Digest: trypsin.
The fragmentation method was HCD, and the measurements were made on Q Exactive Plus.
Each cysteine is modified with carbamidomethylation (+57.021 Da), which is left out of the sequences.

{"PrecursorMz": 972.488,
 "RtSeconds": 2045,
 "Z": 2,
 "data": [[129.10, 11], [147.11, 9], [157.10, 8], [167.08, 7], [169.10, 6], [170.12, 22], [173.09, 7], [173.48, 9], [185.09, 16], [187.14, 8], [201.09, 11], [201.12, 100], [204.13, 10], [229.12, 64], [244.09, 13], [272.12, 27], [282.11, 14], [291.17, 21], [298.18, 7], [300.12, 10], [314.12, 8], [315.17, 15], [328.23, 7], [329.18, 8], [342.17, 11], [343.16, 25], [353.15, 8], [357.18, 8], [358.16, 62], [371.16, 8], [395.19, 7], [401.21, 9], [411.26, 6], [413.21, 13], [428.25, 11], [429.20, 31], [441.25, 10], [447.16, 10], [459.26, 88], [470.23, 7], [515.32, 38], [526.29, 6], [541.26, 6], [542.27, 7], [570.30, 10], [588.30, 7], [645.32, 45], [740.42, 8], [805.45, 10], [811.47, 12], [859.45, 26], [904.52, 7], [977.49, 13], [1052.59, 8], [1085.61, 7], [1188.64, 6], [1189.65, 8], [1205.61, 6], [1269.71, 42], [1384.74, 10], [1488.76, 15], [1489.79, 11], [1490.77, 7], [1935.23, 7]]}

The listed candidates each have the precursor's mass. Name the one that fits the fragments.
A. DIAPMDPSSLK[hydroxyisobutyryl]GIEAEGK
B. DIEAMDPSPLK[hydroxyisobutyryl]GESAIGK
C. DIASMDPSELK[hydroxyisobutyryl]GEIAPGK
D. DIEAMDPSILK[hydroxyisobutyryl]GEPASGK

D. Matched b and y fragment ions: 3 for A, 8 for B, 3 for C and 13 for D.

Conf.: 90%
Fragment matches:
- a2+, 201.12
- y5+, 459.26
- b2+, 229.12
- b3+, 358.16
- y7+, 645.32
- y12+, 1269.71
- b4+, 429.20
- y8+, 859.45
- y3+, 291.17
- internal PS, 185.09
- internal DPS-H2O, 282.11
- internal DPSI, 413.21
- y1-H2O+, 129.10
- internal EA, 201.09
- internal DPS, 300.12
- y2+, 204.13
- y13+, 1384.74
- y5-H2O+, 441.25
- internal EAMD, 447.16
- a4+, 401.21
- y1+, 147.11
- internal PS-CO, 157.10
- internal PSI, 298.18
- y10+, 1085.61
- internal LK[hydroxyisobutyryl], 328.23
- internal PS-H2O, 167.08
- internal EA-CO, 173.09
- y6+, 588.30
- internal PSIL, 411.26
- internal PA, 169.10